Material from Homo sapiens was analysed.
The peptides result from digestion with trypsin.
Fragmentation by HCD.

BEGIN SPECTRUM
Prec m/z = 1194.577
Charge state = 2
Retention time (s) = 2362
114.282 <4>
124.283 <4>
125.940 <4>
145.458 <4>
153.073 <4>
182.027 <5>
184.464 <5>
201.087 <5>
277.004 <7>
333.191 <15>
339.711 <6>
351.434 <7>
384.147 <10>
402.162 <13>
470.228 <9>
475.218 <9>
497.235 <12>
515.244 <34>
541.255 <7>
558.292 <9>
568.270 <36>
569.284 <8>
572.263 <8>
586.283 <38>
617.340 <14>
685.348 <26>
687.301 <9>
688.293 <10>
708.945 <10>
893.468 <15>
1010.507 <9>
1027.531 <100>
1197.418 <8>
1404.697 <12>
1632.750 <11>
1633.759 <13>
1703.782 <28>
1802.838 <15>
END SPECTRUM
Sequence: SGGEALAVANDSTSTPQNANGLWK
Match confidence: probable, 90%
Could also be: none
Modified residues: none | Calculated monoisotopic mass: 2387.1353 Da | Matched intensity: 70% | Bonds covered: 8 of 23 | Species: Homo sapiens | Stretches of unproven order: S1-A5, N10-T15, P16-A19, N20-L22, W23-K24
Explained peaks: {"201.087": "EA internal", "333.191": "y2", "384.147": "b5-H2O", "402.162": "b5", "497.235": "b6-H2O", "515.244": "b6", "568.270": "b7-H2O", "586.283": "b7", "617.340": "y5", "685.348": "b8", "1010.507": "y9-NH3", "1027.531": "y9", "1632.750": "y15", "1633.759": "y15+i", "1703.782": "y16", "1802.838": "y17"}